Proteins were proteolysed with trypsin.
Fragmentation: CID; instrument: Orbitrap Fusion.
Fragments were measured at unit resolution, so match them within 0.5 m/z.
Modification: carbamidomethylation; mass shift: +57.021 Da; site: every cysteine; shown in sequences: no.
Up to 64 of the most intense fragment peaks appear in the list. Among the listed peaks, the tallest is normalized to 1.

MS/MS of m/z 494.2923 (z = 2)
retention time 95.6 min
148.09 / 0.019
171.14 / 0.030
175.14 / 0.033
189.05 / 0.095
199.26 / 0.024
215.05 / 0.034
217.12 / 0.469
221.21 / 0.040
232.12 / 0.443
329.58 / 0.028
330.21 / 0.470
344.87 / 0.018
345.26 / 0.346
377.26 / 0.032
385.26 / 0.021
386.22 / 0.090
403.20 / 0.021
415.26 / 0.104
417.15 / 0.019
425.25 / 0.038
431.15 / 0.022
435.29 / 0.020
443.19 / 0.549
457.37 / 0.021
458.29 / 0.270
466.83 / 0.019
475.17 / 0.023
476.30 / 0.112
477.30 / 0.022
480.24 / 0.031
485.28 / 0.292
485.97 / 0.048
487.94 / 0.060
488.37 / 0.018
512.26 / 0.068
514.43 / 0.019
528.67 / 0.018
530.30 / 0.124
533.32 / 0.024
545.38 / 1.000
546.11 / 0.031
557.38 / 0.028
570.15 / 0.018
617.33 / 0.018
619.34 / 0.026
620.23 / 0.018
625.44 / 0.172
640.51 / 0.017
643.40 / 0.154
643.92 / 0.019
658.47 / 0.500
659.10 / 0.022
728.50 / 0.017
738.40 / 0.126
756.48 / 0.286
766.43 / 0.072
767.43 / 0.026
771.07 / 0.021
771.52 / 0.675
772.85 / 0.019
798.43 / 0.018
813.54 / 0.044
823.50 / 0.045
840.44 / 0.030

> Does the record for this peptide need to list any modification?
No, nothing to report.

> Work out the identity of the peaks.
[(175.14, "y1"), (189.05, "a2"), (215.05, "y2-NH3"), (217.12, "b2"), (232.12, "y2"), (330.21, "b3"), (345.26, "y3"), (386.22, "y7++"), (415.26, "a4"), (425.25, "b4-H2O"), (443.19, "b4"), (458.29, "y4"), (485.28, "parent-H2O++"), (512.26, "b5-H2O"), (530.30, "b5"), (545.38, "y5"), (625.44, "b6-H2O"), (643.40, "b6"), (658.47, "y6"), (738.40, "b7-H2O"), (756.48, "b7"), (771.52, "y7"), (813.54, "b8")]

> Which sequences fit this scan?
SELLSLLGR
Reliability: almost certain

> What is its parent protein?
Trafficking protein particle complex subunit 12 (AB1Y20_019286, A0AB34JQY3), residues 287 to 295.

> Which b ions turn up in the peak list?
b2, b3, b4, b5, b6, b7 and b8.

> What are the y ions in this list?
y1, y2, y3, y4, y5, y6 and y7.

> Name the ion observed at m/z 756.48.
The ion b7 gives the peak at m/z 756.48; it corresponds to the first 7 residues (SELLSLL), charge 1+.